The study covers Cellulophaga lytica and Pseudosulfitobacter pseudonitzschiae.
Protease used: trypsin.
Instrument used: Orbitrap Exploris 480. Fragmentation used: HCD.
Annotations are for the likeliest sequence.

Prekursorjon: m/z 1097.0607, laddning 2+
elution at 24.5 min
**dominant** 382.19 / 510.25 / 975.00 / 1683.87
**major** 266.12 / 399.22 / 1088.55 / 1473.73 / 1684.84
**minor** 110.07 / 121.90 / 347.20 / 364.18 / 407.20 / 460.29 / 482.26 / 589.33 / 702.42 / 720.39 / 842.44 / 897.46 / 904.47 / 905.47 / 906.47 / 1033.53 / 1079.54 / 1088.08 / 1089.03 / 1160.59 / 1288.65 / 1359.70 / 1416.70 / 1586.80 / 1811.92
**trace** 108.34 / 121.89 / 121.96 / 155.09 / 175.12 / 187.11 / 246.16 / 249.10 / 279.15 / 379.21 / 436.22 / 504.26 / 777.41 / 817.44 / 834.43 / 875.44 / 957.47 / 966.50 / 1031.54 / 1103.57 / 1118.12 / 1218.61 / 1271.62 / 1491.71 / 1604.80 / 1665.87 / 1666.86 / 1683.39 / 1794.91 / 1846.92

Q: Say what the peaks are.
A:
175.12,y1+ +R
246.16,y2+ +A
347.20,y3+ +T
460.29,y4+ +I
589.33,y5+ +E
702.42,y6+ +I
817.44,y7+ +D
904.47,y8+ +S
1103.57,y10+ +QA
1160.59,y11+ +G
1288.65,y12+ +Q
1359.70,y13+ +A
1416.70,y14+ +G
1473.73,y15+ +G
1586.80,y16+ +L
1683.87,y17+ +P
842.44,y17++
1811.92,y18+ +Q
906.47,y18++
975.00,y19++ +H
1031.54,y20++ +I
382.19,b3+ +MIH
510.25,b4+ +Q
720.39,b6+ +PL
777.41,b7+ +G
834.43,b8+ +G
905.47,b9+ +A
1033.53,b10+ +Q
1218.61,b12+ +GQ
1491.71,b15+ +ASD
1604.80,b16+ +I
1846.92,b18+ +EI
1665.87,y17-H2O+
1666.86,y17-NH3+
1794.91,y18-NH3+
897.46,y18-H2O++
364.18,b3-H2O+
1271.62,b13-H2O+
482.26,a4+
1088.55,precursor-NH3++
266.12,internal-HQ
379.21,internal-IHQ
110.07,Imm-H

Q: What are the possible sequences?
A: MIHQPLGGAQGQASDIEITAR, 0.99

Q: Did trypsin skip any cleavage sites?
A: No missed cleavages.

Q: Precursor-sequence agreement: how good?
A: From the calculated m/z, 1097.0577, an error of +2.8 ppm follows.

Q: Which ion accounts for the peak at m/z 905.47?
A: m/z 905.47 represents b9+, namely the first 9 residues (MIHQPLGGA), charge 1+.

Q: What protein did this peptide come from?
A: ATP-dependent Clp protease proteolytic subunit (clpP, F0RD59, Cellulophaga lytica), residues 152 to 172.